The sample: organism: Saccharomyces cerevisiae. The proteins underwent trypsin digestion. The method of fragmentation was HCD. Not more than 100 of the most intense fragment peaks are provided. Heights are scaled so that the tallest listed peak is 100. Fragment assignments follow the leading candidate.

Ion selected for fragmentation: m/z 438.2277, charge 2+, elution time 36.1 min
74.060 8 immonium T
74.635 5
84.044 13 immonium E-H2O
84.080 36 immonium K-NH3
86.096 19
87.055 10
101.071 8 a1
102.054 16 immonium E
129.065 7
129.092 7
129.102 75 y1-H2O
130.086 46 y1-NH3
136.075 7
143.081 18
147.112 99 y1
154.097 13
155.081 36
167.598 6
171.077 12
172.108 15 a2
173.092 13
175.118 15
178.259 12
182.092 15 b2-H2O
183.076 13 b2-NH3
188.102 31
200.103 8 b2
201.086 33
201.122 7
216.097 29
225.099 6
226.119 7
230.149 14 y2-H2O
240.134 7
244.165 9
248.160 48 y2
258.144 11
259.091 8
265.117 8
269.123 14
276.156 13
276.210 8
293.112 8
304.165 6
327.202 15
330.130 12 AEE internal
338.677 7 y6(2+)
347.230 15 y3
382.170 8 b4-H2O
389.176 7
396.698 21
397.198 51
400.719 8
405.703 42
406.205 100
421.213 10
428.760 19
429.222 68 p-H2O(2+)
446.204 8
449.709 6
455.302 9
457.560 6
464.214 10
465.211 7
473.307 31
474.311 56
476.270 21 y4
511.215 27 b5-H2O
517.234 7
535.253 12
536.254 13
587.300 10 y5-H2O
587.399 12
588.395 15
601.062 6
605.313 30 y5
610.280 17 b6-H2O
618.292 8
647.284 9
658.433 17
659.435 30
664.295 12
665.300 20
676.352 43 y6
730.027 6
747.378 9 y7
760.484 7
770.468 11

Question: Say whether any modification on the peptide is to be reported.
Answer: No reportable modification.

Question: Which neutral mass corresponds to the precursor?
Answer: From (m/z − 1.00728) × 2 we get 874.441 Da.

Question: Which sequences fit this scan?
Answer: QAAEEVTK
Chance of being right: 99%

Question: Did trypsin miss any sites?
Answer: There are none.

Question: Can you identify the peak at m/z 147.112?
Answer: The peak at m/z 147.112 comes from y1, that is, the last residue (K), charge 1+.

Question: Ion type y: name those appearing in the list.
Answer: y1, y2, y3, y4, y5, y6 and y7.

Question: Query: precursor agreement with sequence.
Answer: Theoretical m/z 438.2271; mass error +1.4 ppm.